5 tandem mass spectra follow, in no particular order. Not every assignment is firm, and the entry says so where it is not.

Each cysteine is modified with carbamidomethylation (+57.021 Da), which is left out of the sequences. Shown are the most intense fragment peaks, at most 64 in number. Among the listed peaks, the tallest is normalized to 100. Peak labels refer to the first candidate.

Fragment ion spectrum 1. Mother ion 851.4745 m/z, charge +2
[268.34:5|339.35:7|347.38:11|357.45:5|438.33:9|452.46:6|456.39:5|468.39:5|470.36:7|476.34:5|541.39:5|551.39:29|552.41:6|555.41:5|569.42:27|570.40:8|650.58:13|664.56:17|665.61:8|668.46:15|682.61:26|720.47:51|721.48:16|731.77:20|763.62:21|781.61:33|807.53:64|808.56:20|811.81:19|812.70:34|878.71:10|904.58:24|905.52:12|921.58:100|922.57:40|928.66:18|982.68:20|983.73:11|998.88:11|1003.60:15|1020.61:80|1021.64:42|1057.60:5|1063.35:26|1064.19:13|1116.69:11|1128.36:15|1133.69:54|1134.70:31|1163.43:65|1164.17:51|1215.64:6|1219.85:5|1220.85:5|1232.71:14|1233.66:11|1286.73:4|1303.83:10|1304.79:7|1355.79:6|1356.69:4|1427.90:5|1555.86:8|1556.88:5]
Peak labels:
* 268.34 = b3-H2O
* 347.38 = y3
* 452.46 = b5-H2O
* 470.36 = b5
* 476.34 = y4
* 541.39 = a6
* 551.39 = b6-H2O
* 569.42 = b6
* 570.40 = b6 iso1
* 664.56 = b7-H2O
* 665.61 = b7-H2O iso1
* 682.61 = b7
* 720.47 = y6
* 721.48 = y6 iso1
* 763.62 = b8-H2O
* 781.61 = b8
* 807.53 = y7
* 808.56 = y7 iso1
* 878.71 = b9-NH3
* 904.58 = y8-NH3
* 905.52 = y8-NH3 iso1
* 921.58 = y8
* 922.57 = y8 iso1
* 982.68 = b10
* 983.73 = b10 iso1
* 1003.60 = y9-NH3
* 1020.61 = y9
* 1021.64 = y9 iso1
* 1116.69 = y10-NH3
* 1133.69 = y10
* 1134.70 = y10 iso1
* 1215.64 = y11-NH3
* 1232.71 = y11
* 1233.66 = y11 iso1
* 1286.73 = y12-NH3
* 1303.83 = y12
* 1304.79 = y12 iso1
* 1355.79 = b13
* 1356.69 = b13 iso1
* 1555.86 = b15
* 1556.88 = b15 iso1
What it could be:
1. LTALAVLVNSPFEAQ(deam)K (0.90)

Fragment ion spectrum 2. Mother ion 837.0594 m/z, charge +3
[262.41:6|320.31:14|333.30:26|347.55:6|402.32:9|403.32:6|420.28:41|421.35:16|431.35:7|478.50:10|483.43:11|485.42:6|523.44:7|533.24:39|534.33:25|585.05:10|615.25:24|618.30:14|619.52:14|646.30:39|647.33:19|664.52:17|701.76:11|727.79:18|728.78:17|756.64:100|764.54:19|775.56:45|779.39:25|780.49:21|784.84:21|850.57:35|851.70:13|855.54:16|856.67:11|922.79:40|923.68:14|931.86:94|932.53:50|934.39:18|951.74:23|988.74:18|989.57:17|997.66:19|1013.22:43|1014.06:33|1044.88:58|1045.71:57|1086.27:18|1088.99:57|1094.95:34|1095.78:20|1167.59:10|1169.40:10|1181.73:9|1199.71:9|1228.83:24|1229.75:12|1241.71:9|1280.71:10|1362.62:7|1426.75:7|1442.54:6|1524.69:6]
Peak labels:
* 262.41 = y2
* 320.31 = b3
* 333.30 = y3
* 402.32 = y4-H2O
* 420.28 = y4
* 421.35 = y4 iso1
* 483.43 = b4
* 533.24 = y5
* 618.30 = a5
* 646.30 = b5
* 647.33 = b5 iso1
* 664.52 = y6
* 779.39 = y7
* 850.57 = y8
* 851.70 = y8 iso1
* 922.79 = b16²⁺
* 931.86 = y17²⁺
* 1013.22 = y18²⁺
* 1044.88 = b18²⁺
* 1094.95 = y19²⁺
* 1169.40 = b10
What it could be:
1. GYVYYPNVNVVEEMADMISASR isolated at M+2 (0.65)
2. GYVYYPNVN(deam)VVEEMADMISASR isolated at M+1 (0.20)
3. GYVYYPN(deam)VNVVEEMADMISASR isolated at M+1 (0.15)
The extra dalton could be deamidation or an isotope peak.

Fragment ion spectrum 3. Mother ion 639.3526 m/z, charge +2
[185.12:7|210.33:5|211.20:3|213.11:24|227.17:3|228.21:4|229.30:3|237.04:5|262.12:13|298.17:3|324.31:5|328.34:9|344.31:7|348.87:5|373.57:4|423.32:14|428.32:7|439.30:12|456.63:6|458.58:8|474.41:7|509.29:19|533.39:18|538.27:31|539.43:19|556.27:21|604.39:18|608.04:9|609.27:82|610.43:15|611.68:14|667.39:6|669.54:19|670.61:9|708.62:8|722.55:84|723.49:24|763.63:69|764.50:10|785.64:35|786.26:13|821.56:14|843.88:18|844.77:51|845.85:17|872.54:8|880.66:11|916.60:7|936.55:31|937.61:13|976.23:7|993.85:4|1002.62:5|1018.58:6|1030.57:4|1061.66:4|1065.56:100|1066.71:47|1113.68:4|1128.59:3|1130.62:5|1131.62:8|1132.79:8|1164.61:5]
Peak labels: none made
What it could be: unidentified

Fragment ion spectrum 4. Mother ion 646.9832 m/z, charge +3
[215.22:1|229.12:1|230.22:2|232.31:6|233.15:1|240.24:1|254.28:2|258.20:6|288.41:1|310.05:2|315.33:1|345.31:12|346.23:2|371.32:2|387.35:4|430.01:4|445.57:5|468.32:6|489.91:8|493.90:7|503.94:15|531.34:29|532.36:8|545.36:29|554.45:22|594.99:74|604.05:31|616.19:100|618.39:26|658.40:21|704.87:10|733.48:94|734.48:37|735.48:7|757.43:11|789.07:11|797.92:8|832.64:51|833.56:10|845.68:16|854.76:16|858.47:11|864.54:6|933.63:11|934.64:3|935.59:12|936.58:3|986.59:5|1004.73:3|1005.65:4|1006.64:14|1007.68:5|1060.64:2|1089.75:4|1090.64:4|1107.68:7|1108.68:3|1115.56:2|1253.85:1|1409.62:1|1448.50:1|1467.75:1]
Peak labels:
* 230.22 = a2
* 232.31 = y2
* 258.20 = b2
* 310.05 = y5²⁺
* 345.31 = y3
* 468.32 = b8²⁺
* 493.90 = y9-H2O²⁺
* 503.94 = b9²⁺
* 531.34 = y4
* 532.36 = y4 iso1
* 545.36 = b10-H2O²⁺
* 554.45 = b10²⁺
* 594.99 = b11-H2O²⁺
* 604.05 = b11²⁺
* 618.39 = y5
* 704.87 = b13²⁺
* 733.48 = y6
* 734.48 = y6 iso1
* 789.07 = b14-H2O²⁺
* 797.92 = b14²⁺
* 832.64 = y7
* 833.56 = y7 iso1
* 845.68 = b15-H2O²⁺
* 854.76 = b15²⁺
* 864.54 = b7
* 933.63 = y8
* 935.59 = b8
* 936.58 = b8 iso1
* 986.59 = y9-H2O
* 1004.73 = y9
* 1006.64 = b9
* 1007.68 = b9 iso1
* 1089.75 = b10-H2O
* 1090.64 = b10-NH3
* 1107.68 = b10
* 1108.68 = b10 iso1
What it could be:
1. AWKEQ(deam)YGAATVDSWLRG (0.90)

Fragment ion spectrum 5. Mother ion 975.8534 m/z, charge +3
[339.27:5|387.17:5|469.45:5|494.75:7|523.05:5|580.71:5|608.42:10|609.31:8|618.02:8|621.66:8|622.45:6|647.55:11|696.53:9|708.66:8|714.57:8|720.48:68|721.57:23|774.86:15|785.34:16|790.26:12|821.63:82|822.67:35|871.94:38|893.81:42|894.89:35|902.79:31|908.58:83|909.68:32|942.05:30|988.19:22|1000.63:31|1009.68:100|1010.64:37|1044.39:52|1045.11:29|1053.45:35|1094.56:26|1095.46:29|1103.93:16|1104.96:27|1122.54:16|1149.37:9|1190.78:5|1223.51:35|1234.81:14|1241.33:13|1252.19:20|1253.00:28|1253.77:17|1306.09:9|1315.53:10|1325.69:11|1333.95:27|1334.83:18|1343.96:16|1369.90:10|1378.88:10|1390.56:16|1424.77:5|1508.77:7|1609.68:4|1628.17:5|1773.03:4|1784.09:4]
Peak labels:
* 720.48 = y6
* 721.57 = y6 iso1
* 821.63 = y7
* 822.67 = y7 iso1
* 871.94 = y25³⁺
* 893.81 = b18-H2O²⁺
* 902.79 = b18²⁺
* 908.58 = y8
* 909.68 = y8 iso1
* 1000.63 = b20-H2O²⁺
* 1009.68 = y9 or b20²⁺
* 1044.39 = b21-H2O²⁺
* 1053.45 = b21²⁺
* 1094.56 = b22-H2O²⁺
* 1103.93 = b22²⁺
* 1122.54 = y10
* 1252.19 = b25²⁺
* 1333.95 = b26²⁺
* 1390.56 = b27²⁺
What it could be:
1. LAESHTPLVATVLAED(me)AALTSTPEAYLK (0.15)
2. LAE(me)SHTPLVATVLAEDAALTSTPEAYLK (0.10)
3. LAESHTPLVATVLAE(me)DAALTSTPEAYLK (0.05)
The peaks do not settle the modification site.

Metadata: The enzyme used for digestion was trypsin. Recorded on LTQ Orbitrap Velos. MS2 resolution: low (0.5 m/z tolerance).